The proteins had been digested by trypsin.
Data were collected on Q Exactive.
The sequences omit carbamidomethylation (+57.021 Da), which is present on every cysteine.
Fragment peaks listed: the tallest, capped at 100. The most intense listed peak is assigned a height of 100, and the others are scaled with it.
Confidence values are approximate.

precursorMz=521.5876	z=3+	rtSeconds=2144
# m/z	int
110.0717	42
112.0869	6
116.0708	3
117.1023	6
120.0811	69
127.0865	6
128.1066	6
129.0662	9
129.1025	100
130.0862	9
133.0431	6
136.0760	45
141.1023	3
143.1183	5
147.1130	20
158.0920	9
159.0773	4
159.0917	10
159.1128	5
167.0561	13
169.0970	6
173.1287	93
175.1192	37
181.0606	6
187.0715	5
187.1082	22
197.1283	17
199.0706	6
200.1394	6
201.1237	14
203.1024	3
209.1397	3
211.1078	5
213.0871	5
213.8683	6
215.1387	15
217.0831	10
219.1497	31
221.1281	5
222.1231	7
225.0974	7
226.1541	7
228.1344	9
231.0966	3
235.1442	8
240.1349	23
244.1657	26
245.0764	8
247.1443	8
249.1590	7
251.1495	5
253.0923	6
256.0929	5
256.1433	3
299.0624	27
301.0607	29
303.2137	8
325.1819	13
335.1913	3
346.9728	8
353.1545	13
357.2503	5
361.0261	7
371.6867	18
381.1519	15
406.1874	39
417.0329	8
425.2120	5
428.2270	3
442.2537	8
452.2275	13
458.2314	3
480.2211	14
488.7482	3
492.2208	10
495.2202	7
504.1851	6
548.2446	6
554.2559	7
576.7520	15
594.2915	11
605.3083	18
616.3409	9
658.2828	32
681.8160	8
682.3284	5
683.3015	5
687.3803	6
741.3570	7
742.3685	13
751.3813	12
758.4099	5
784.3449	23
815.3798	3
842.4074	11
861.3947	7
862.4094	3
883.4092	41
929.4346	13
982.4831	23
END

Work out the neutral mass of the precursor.
The neutral mass is 1561.741 Da, from (m/z − 1.00728) × 3.

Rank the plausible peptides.
  SLGADHVVTEEYSR (99%)

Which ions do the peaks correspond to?
imm H = 110.0717 | imm R-NH3 = 112.0869 | imm Y = 136.0760 | y(1)-NH3 = 158.0920 | a(2) = 173.1287 | y(1) = 175.1192 | b(2) = 201.1237 | b(3)-H2O = 240.1349 | int(GADH) = 381.1519 | y(3) = 425.2120 | y(4) = 554.2559 | y(12) 2+ = 681.8160 | y(5) = 683.3015 | y(6) = 784.3449 | y(7) = 883.4092 | y(8) = 982.4831

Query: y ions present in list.
y1, y3, y4, y5, y6, y7, y8 and y12.

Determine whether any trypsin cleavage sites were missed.
None.

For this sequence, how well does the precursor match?
The m/z calculates to 521.5864, so the error is +2.4 ppm.